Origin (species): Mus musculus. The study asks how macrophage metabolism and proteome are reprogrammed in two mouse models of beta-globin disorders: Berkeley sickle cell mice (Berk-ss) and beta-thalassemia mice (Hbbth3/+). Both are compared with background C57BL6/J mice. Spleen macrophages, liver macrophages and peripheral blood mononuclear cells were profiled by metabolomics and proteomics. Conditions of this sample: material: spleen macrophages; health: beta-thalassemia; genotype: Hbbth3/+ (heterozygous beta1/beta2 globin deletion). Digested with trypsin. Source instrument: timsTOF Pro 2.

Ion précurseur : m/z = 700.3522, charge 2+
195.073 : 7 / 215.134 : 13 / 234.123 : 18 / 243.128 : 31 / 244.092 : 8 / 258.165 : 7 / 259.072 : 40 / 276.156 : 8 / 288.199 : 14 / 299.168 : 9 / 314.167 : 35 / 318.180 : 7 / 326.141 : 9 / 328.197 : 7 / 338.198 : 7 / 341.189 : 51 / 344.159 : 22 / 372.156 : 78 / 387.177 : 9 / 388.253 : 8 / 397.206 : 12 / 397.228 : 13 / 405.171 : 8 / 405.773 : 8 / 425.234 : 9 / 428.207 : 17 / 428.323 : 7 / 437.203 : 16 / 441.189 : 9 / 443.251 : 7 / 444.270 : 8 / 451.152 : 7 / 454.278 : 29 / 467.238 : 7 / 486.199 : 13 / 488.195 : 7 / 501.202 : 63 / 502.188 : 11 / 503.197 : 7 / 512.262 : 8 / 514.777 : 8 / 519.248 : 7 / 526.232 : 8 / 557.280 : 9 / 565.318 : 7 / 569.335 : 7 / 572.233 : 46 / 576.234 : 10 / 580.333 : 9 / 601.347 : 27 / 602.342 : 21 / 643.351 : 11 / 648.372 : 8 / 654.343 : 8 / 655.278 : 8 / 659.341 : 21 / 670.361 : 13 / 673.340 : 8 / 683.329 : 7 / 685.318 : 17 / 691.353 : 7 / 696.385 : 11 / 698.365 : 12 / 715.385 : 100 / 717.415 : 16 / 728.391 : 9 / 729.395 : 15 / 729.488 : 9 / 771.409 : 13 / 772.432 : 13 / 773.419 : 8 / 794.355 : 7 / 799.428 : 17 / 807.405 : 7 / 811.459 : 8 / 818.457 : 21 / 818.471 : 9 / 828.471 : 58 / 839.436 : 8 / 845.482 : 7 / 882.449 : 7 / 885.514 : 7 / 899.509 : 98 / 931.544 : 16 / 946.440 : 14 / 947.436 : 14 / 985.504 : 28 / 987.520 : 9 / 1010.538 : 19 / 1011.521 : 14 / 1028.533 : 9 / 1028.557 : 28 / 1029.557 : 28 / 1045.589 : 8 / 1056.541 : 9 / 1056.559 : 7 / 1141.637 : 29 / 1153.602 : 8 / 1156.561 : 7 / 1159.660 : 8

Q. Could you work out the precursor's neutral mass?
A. 1398.690 Da = 2 × (m/z − 1.00728).

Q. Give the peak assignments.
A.
b2+: 259.072
y3+: 341.189
a3+: 344.159
b3+: 372.156
b4-CH4SO+: 437.203
y4+: 454.278
b4+: 501.202
internal NFLH: 512.262
y9++: 514.777
b5+: 572.233
y5+: 601.347
b6+: 685.318
parent-H2O++: 691.353
y6-NH3+: 698.365
y6+: 715.385
y7-NH3+: 811.459
y7+: 828.471
y8+: 899.509
b8+: 946.440
b8+ iso1: 947.436
y9-H2O+: 1010.538
y9-NH3+: 1011.521
y9+: 1028.557
y9+ iso1: 1029.557
y10+: 1141.637

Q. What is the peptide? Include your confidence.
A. [-17.0265]-QM[+15.9949]LEALNFLHGK (very high)